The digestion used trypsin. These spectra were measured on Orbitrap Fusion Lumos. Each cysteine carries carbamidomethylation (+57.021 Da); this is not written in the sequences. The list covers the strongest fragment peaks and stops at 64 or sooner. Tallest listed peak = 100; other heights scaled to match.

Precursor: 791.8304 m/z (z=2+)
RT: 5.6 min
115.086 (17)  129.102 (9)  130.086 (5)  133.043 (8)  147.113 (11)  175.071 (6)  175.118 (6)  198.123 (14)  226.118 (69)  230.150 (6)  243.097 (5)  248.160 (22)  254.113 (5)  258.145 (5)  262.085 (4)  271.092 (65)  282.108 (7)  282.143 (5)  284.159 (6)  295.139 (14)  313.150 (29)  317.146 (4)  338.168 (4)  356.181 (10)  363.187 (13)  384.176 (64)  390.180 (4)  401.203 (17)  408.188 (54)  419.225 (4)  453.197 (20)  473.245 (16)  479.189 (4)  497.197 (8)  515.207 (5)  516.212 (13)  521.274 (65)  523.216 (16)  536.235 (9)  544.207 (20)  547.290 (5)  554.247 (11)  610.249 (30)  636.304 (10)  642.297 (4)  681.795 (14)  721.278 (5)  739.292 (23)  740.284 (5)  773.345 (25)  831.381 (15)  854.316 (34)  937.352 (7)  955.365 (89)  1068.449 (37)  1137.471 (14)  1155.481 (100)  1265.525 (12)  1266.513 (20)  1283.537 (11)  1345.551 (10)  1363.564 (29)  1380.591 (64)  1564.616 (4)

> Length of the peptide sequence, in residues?
Peptide length = 14 residues.

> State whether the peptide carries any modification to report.
None.

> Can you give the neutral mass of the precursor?
Neutral mass = 2 × (m/z − 1.00728) = 1581.646 Da.

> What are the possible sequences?
DSPQSLTDESCSEK 99%

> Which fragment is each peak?
129.102	y1-H2O
130.086	y1-NH3
133.043	immonium C(cam)
147.113	y1
175.071	a2
198.123	PQ-CO internal
226.118	PQ internal
258.145	y2-H2O
282.108	b3-H2O
295.139	SPQ-H2O internal
313.150	SPQ internal
363.187	y3
497.197	b5-H2O
515.207	b5
523.216	y4
610.249	y5
681.795	y12-H2O 2+
721.278	y6-H2O
739.292	y6
854.316	y7
937.352	y8-H2O
955.365	y8
1068.449	y9
1137.471	y10-H2O
1155.481	y10
1265.525	y11-H2O
1266.513	y11-NH3
1283.537	y11
1363.564	y12-NH3
1380.591	y12

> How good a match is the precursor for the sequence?
theoretical_mz=791.8305; error=-0.1 ppm.

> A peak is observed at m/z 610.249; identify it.
m/z 610.249: y5, the last 5 residues (SCSEK), charge 1+.

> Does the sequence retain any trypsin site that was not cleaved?
No missed sites.

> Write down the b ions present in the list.
b5.